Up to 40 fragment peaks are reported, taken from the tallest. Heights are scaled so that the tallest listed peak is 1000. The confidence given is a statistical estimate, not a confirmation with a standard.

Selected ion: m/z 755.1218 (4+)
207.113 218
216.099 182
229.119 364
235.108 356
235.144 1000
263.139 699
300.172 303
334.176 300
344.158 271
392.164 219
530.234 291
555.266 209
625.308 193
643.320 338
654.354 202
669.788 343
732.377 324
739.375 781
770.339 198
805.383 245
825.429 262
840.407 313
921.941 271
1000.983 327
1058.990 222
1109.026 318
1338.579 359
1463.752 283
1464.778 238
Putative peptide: VYAALSPVTDGTYSEPDFHRLEFFQK
Chance of being right: 0.90
PTMs: none | Elemental formula: C140H201N33O42 | Monoisotopic mass: 3016.4607 Da | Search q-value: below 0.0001 | Source protein: UPF0462 protein C4orf33 homolog (C33A12.3, Q18357) | Protein's organism: Caenorhabditis elegans | Neutral mass: 3016.458 Da | Order taken from the database: V1-Y2, A4-V8, T9-D10, G11-T12, S14-E15, P16-K26
Assignments:
a2: 235.144
b2: 263.139
b3: 334.176
y11++: 732.377
y13++: 840.407
y14++: 921.941
y16++: 1000.983
y18++: 1109.026
y11: 1463.752

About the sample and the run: Species: Caenorhabditis elegans. Conditions of this sample: material: whole animals, neuronal proteins labelled by TurboID; genotype: pan-neuronal pkc-1(A160E) gain of function; pan-neuronal TurboID; time: young adult; extract: streptavidin-enriched proteins, total peptides. Proteolysis: trypsin. Acquisition details: instrument Q Exactive HF, fragmentation HCD.